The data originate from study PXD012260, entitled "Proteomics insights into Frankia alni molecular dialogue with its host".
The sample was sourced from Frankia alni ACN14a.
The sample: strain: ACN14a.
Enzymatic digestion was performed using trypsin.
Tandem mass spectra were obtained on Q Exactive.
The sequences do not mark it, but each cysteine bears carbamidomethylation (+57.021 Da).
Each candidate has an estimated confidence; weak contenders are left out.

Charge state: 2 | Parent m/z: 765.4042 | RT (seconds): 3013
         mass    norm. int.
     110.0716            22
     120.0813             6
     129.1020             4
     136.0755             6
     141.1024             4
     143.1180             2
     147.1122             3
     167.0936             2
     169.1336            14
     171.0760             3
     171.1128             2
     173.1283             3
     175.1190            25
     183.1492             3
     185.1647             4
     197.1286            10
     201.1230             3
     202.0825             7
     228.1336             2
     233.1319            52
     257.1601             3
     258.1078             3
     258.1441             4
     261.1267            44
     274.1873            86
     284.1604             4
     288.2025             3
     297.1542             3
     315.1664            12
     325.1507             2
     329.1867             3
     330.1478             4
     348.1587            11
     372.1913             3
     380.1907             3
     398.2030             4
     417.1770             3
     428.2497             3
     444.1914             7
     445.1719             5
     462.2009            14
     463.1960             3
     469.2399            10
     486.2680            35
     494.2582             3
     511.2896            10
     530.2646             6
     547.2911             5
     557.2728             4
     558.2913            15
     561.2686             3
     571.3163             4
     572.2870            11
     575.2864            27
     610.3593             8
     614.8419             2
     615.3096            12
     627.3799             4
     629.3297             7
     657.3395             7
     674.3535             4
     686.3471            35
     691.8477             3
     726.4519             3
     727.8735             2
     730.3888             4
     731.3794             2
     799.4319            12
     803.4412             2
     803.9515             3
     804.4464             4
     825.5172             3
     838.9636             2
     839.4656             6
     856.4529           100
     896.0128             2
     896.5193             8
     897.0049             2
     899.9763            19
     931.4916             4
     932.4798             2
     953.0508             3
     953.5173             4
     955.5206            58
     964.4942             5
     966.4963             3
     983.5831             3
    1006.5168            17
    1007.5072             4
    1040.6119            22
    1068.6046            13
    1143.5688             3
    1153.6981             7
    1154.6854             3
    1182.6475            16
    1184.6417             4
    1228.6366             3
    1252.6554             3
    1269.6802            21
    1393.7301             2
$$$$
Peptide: M(+15.99)LSNLVGIAEPDVR - firm
Modified residues: oxidation on M1
Chemical formula: C65H112N18O22S
Calculated monoisotopic mass: 1528.7919 Da
Matched intensity: 69%
Bonds covered: 11 of 13
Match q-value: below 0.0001
Protein's organism: Frankia alni
Stretches of unproven order: M1-L2, P11-D12
Peaks accounted for: 856.4529 y8, 274.1873 y2, 955.5206 y9, 233.1319 a2, 261.1267 b2, 686.3471 y6, 486.2680 y4, 575.2864 b5, 175.1190 y1, 1269.6802 y12, 1182.6475 y11, 462.2009 b4, 1068.6046 y10, 799.4319 y7, 315.1664 internal LSN, 615.3096 y5, 348.1587 b3, 469.2399 y4-17, 197.1286 b2-64, 511.2896 b5-64, 610.3593 b6-64, 444.1914 b4-18, 202.0825 internal SN, 547.2911 a5, 445.1719 b4-17, 674.3535 b6, 284.1604 b3-64, 330.1478 b3-18, 557.2728 b5-18, 398.2030 b4-64, 257.1601 y2-17, 173.1283 internal LS-28, 297.1542 internal LSN-18, 372.1913 y3-17, 1252.6554 y12-17, 428.2497 internal LSNL, 201.1230 internal LS, 731.3794 b7, 171.1128 internal GI, 228.1336 internal NL, 143.1180 internal GI-28